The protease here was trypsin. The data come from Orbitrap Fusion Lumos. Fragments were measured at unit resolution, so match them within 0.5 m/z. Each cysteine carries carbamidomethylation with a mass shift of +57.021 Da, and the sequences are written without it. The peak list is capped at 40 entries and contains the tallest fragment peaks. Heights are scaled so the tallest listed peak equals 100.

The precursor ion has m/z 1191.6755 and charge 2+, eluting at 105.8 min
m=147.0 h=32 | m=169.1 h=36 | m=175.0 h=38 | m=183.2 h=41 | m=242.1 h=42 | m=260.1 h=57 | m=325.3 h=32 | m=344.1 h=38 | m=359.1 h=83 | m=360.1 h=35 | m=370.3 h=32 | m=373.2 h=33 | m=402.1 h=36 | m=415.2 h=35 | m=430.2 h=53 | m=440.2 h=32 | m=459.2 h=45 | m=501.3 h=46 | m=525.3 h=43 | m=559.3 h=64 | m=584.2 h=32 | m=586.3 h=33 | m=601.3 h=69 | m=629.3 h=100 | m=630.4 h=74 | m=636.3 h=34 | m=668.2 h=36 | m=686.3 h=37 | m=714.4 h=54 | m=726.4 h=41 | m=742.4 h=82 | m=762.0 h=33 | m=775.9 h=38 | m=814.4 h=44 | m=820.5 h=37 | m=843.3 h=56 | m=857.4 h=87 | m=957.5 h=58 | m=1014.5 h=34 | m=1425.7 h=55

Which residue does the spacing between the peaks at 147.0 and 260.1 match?
The peaks are 113.1 apart, matching leucine or isoleucine (L/I) with residue mass 113.1.

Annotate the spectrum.
| m/z | ion |
|---|---|
| 147.0 | y1 |
| 242.1 | y2-H2O |
| 260.1 | y2 |
| 359.1 | y3 |
| 459.2 | b4 |
| 559.3 | y5 |
| 629.3 | b6 |
| 714.4 | a7 |
| 742.4 | b7 |
| 814.4 | y8 |
| 843.3 | b8 |
| 957.5 | b9 |
| 1014.5 | y10 |
| 1425.7 | y14 |

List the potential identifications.
KACVGIITNPVNTTVAIAAEVLK
How sure: 0.99
Other possibilities: none close

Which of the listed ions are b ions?
b4, b6, b7, b8 and b9.

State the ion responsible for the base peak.
That peak, m/z 629.3, is b6: the first 6 residues (KACVGI), charge 1+.

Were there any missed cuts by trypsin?
The peptide has 1, after K1.